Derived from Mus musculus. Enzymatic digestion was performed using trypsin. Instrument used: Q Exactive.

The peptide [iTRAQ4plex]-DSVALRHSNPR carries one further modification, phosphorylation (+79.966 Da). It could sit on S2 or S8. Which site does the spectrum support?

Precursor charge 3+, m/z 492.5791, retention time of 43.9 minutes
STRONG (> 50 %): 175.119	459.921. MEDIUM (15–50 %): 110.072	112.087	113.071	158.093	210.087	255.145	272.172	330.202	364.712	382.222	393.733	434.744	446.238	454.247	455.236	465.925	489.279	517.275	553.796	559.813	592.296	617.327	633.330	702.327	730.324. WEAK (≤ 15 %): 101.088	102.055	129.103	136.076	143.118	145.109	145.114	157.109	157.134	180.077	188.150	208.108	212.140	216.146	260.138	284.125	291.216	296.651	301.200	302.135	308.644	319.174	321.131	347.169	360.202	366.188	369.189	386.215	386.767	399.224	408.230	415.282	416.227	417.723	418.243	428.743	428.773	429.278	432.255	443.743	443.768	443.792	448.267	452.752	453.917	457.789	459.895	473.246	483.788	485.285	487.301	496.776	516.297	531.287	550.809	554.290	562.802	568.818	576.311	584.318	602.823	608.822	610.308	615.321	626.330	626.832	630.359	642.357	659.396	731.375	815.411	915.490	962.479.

The modification lies on S8, hence [iTRAQ4plex]-DSVALRHS[Phospho]NPR. The ion evidence from b6++ at 393.733, b3 at 446.238 and b4 at 517.275 matches a modified S8 and not a modification on S2.

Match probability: 0.99
Fragment matches:
m/z 110.072: imm(H)
m/z 112.087: imm(R-NH3)
m/z 145.109: intact tag
m/z 157.109: y1-H2O
m/z 158.093: y1-NH3
m/z 175.119: y1
m/z 255.145: y2-NH3
m/z 260.138: b1
m/z 272.172: y2
m/z 296.651: y5-H3PO4++
m/z 319.174: a2
m/z 347.169: b2
m/z 369.189: y3-NH3
m/z 386.215: y3
m/z 393.733: b6++
m/z 418.243: a3
m/z 446.238: b3
m/z 455.236: y4-H3PO4
m/z 459.921: prec-H3PO4+++
m/z 489.279: a4
m/z 496.776: b8-H3PO4++
m/z 516.297: y9-H3PO4++
m/z 517.275: b4
m/z 553.796: b9-H3PO4++
m/z 559.813: y10-H3PO4++
m/z 592.296: y5-H3PO4
m/z 630.359: b5